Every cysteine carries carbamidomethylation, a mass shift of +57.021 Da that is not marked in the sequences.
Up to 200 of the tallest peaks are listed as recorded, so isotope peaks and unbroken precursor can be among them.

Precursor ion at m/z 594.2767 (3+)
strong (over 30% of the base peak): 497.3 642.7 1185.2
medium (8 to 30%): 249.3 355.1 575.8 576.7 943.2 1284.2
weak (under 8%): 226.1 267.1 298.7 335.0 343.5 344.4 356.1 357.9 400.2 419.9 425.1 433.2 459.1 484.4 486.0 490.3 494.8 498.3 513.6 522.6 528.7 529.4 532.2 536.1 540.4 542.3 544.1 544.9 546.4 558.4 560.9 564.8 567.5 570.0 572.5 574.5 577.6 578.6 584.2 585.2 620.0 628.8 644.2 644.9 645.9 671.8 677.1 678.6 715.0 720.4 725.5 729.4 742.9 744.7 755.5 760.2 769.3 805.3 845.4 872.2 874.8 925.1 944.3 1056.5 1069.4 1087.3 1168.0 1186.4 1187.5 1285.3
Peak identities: 400.2 [y4], 497.3 [y5], 249.3 [y5++], 725.5 [y7], 419.9 [y8++], 872.2 [b7], 943.2 [b8], 1056.5 [b9], 1185.2 [b10], 1284.2 [b11], 642.7 [b11++], 845.4 [b8-H3PO4], 498.3 [y5 isotope], 944.3 [b8 isotope], 1285.3 [b11 isotope]
Candidate peptides:
#1 VDS(ph)FDVEALEVPGAPR	very high, 99%
Modified residues: phosphorylation on S3
Monoisotopic mass: 1779.8080 Da
Error: +0.1 ppm
Matched intensity: 61%
Bond coverage: 6 of 15
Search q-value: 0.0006
Precursor neutral mass: 1779.808 Da

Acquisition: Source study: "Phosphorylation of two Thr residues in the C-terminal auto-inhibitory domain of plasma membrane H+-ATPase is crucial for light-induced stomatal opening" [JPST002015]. The biological source of the sample is Arabidopsis thaliana. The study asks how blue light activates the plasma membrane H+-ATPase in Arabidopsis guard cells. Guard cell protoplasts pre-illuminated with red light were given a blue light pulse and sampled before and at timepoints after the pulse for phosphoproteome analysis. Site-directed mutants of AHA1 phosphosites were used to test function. Proteolysis was carried out with trypsin. The mass spectrometer was LTQ Orbitrap. Fragment m/z values are accurate only to about 0.5.